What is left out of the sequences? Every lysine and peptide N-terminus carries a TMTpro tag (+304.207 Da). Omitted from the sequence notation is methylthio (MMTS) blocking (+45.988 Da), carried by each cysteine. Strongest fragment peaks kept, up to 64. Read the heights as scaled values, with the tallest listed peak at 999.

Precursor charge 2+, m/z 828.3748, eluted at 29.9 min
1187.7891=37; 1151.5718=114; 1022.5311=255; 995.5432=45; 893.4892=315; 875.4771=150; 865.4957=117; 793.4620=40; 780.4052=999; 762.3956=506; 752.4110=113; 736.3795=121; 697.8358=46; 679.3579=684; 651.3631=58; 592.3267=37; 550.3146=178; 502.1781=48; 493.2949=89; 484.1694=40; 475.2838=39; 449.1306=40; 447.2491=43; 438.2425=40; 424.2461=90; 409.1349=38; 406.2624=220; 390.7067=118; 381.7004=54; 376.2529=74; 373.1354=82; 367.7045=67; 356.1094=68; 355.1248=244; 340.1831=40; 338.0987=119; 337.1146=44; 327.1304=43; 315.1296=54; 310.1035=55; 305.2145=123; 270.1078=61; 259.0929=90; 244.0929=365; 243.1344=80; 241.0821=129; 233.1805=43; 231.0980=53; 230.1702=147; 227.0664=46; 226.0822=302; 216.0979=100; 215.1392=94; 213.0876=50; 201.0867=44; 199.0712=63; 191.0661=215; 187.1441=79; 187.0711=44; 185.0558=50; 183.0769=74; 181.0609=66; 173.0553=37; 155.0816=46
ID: TSGETLEENEAGD
Estimated confidence: confident, 99%
Elemental formula: C60[13C]7H107N15[15N]2O31 | Calculated monoisotopic mass: 1654.7494 Da | Cleavages seen: 9 of 12 | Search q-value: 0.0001 | Organism: Homo sapiens | Precursor neutral mass: 1654.735 Da | Order not shown by the fragments: N9-A11, G12-D13
Peaks accounted for:
  173.0553 y2-H2O
  183.0769 EA-H2O internal
  187.0711 GE internal
  187.1441 TL-CO internal
  191.0661 y2
  201.0867 EA internal
  213.0876 ET-H2O internal
  215.1392 TL internal
  231.0980 ET internal
  241.0821 EE-H2O internal
  243.1344 LE internal
  244.0929 y3-H2O
  259.0929 EE internal
  305.2145 intact tag
  315.1296 NEA internal
  373.1354 y4-H2O
  406.2624 b1
  475.2838 b2-H2O
  493.2949 b2
  502.1781 EENE internal
  550.3146 b3
  651.3631 a4
  679.3579 b4
  752.4110 a5
  762.3956 b5-H2O
  780.4052 b5
  865.4957 a6
  875.4771 b6-H2O
  893.4892 b6
  1022.5311 b7
  1151.5718 b8

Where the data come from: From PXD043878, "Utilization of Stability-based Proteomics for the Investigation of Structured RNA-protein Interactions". The biological material was derived from Homo sapiens. The peptides result from digestion with trypsin. Note that the data were acquired on Orbitrap Exploris 480 with HCD fragmentation.